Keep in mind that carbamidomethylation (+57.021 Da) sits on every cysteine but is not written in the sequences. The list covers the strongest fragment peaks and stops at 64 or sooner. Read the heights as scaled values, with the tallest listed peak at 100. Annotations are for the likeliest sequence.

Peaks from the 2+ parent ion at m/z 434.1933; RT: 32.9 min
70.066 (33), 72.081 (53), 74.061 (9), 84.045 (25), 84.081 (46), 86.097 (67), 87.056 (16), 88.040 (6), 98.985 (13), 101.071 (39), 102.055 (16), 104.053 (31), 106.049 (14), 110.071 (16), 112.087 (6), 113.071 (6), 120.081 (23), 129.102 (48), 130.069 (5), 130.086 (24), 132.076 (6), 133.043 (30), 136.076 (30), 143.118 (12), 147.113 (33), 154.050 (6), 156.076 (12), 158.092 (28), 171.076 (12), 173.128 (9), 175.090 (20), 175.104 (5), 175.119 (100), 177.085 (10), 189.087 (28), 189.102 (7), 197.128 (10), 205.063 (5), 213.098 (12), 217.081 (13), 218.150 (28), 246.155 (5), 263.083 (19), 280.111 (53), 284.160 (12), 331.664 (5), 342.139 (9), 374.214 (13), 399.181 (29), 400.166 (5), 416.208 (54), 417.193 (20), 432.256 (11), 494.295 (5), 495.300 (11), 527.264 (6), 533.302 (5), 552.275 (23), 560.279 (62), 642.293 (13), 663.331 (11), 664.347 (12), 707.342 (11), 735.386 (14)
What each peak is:
y1: 175.119
y2: 246.155
y3: 374.214
y5: 560.279
y6: 707.342
y1-NH3: 158.092
a1: 133.043
a2: 280.111
E-H2O immonium: 84.045
Q immonium: 101.071
E immonium: 102.055
R-NH3 immonium: 112.087
F immonium: 120.081
Rank 1: CFGEQAR
Estimated confidence: 0.99
Alternative assignments: none
Modifications: only the fixed ones
Chemical formula: C35H54N12O12S
Calculated monoisotopic mass: 866.3705 Da
Explained intensity: 31%
Bond coverage: 5 of 6
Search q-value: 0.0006
Protein's organism: Mus musculus
Observed mass: 866.372 Da
Residues whose order the peaks leave open: G3-E4

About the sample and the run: Source species: Mus musculus. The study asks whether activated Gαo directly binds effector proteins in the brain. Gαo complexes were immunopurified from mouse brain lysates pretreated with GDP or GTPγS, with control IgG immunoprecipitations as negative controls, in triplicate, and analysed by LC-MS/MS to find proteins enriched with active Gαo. Sample details: material: whole brain lysate immunoprecipitate; treatment: anti-Gαo IP, GTPγS; dose: 100 µM nucleotide; extract: gel plug in-gel tryptic digest. The digesting enzyme was trypsin. MS used: Q Exactive Plus.